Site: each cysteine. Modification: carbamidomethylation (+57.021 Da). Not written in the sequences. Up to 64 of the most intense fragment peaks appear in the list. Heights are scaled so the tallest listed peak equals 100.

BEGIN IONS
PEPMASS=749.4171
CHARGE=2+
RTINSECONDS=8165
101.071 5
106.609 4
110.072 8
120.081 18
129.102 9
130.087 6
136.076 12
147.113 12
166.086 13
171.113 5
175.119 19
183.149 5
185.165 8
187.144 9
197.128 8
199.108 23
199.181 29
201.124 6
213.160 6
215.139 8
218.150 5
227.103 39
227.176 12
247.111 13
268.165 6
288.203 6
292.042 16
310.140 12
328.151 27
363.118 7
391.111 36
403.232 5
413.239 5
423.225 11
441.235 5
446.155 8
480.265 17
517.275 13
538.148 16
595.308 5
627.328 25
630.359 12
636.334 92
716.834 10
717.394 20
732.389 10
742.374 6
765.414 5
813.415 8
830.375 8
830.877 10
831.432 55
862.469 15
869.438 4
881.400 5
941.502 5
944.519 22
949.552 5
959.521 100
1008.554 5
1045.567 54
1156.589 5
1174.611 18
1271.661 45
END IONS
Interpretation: LLPETINSINLDR [99%]
Modifications: none
Formula: C65H112N18O22
Mass error: -0.1 ppm
Intensity explained: 56%
Backbone bonds with an ion: 10 of 12
Species: Gallus gallus
Order not fixed by the main ion series: L11-D12
Ions assigned:
mz,ion
175.119,y1
403.232,y3
517.275,y4
630.359,y5
717.394,y6
831.432,y7
944.519,y8
1045.567,y9
1174.611,y10
1271.661,y11
636.334,y11^2
227.176,b2
813.415,y7-18
1156.589,y10-18
627.328,y11-18^2
199.181,a2
187.144,int. TI-28
197.128,int. TI-18
199.108,int. PE-28
201.124,int. SI
215.139,int. TI
227.103,int. PE
310.140,int. PET-18
328.151,int. PET
441.235,int. LPET

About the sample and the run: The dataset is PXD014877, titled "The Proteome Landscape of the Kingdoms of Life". Recorded for this sample: organism: Gallus gallus; fraction: high-pH fraction 7. Enzyme: trypsin. Fragmentation by HCD; spectra measured on Q Exactive.